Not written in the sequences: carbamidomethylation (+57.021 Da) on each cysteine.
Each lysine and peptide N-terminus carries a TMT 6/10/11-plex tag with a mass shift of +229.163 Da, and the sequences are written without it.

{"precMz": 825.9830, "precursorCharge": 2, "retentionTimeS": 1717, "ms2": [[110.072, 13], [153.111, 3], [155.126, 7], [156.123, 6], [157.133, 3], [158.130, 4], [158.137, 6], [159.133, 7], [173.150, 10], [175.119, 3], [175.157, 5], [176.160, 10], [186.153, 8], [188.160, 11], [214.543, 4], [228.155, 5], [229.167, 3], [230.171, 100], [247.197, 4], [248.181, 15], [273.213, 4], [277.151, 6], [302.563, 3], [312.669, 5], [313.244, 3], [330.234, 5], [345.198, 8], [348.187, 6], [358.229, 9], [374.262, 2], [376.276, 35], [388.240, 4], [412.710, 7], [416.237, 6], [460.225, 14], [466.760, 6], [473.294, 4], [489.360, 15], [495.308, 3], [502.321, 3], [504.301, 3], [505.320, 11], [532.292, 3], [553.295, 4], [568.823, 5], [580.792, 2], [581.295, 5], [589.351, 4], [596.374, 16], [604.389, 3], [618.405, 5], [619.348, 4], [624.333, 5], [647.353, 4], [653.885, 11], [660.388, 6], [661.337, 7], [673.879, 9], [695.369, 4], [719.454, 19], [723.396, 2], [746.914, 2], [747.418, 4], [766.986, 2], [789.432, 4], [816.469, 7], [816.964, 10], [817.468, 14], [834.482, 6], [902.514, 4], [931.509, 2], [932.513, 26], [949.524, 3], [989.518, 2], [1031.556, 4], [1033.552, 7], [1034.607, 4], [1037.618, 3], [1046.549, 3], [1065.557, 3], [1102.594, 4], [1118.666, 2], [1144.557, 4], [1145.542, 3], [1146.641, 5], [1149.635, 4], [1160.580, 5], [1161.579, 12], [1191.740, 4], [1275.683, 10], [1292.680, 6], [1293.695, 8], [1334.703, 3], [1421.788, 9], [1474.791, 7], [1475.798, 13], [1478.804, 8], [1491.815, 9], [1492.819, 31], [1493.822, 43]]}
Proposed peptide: DDKDTIEK
ID confidence: confident
Formula: C63[13C]12H126N13[15N]3O24; Intensity explained: 36%; Precursor neutral mass: 1649.951 Da
Assignments: cleaved tag at 230.171 | b1 at 345.198 | y1 at 376.276 | b2 at 460.225 | b4^2 at 466.760 | y2 at 505.320 | y6^2 at 596.374 | y3 at 618.405 | y7^2 at 653.885 | y4 at 719.454 | y5-H2O at 816.469 | y5 at 834.482 | b4 at 932.513 | b5 at 1033.552 | b6 at 1146.641 | y6 at 1191.740 | b7 at 1275.683

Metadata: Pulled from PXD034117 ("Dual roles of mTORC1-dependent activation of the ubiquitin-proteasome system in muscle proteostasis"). The sample comes from Mus musculus. Sample conditions: material: skeletal muscle. Digestion: trypsin. Acquired on Q Exactive HF.